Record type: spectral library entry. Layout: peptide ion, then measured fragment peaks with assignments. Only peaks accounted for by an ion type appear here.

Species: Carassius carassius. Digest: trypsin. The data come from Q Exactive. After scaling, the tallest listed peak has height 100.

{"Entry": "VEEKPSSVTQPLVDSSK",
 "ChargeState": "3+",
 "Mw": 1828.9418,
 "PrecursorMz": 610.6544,
 "mass_to_charge": [183.149, 201.123, 211.144, 229.118, 230.113, 321.176, 373.207, 436.203, 470.241, 535.273, 648.357, 739.366, 745.408, 757.366, 856.435, 939.477, 957.479, 974.515],
 "y": [5, 10, 4, 10, 4, 5, 16, 10, 4, 13, 7, 6, 100, 8, 30, 6, 5, 6],
 "annotation": ["int(PL-CO)", "a2+", "int(PL)", "b2+", "int(TQ)", "y3+", "y7++", "y4+", "b9-H2O++", "y5+", "y6+", "b7-H2O+", "y7+", "b7+", "b8+", "b9-H2O+", "b9+", "y9+"]}
Probability correct: 99%

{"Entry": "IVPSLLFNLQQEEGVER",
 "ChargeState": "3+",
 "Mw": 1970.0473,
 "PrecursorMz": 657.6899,
 "mass_to_charge": [185.092, 185.164, 213.159, 298.175, 304.159, 411.258, 414.693, 460.249, 558.329, 571.289, 572.263, 589.295, 672.368, 718.340, 828.382, 829.362, 846.396, 974.451, 1087.539, 1201.592],
 "y": [9, 46, 10, 19, 11, 15, 11, 38, 16, 12, 11, 49, 17, 46, 14, 23, 100, 46, 20, 23],
 "annotation": ["int(PS)", "a2+", "b2+", "int(PSL)", "y2+", "int(PSLL)", "y7-H2O++", "y4+", "int(PSLLF)", "y5-H2O+", "y5-NH3+", "y5+", "int(PSLLFN)", "y6+", "y7-H2O+", "y7-NH3+", "y7+", "y8+", "y9+", "y10+"]}
Probability correct: 99%